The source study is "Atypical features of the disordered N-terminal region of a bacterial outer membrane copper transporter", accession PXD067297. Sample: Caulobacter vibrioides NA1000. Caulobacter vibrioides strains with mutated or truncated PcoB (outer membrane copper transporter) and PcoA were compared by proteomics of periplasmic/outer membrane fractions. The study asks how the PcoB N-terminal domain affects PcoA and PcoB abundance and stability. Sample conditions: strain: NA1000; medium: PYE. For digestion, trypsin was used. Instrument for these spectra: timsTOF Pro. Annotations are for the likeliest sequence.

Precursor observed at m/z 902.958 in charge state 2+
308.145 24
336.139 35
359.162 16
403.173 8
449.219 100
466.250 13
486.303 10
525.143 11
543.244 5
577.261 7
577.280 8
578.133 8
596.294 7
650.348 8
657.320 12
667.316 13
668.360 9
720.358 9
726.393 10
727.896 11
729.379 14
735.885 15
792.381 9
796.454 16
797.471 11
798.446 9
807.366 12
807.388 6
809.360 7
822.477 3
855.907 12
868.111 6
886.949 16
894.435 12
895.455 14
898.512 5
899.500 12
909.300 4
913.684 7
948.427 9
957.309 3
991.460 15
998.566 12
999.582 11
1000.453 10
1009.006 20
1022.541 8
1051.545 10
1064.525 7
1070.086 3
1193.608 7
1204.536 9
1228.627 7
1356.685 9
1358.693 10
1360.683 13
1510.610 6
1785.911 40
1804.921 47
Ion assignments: [(796.454, "y7"), (998.566, "y9"), (1228.627, "y11"), (1356.685, "y12"), (336.139, "b2"), (449.219, "b3"), (577.280, "b4"), (807.366, "b6"), (726.393, "y13-H2O 2+"), (991.460, "b8-H2O"), (308.145, "a2"), (894.435, "p-NH3 2+"), (650.348, "internal PNPEVL")]
Putative peptide: [Carbamidomethyl]-MFIQTETTPNPEVLK
Estimated probability: 40%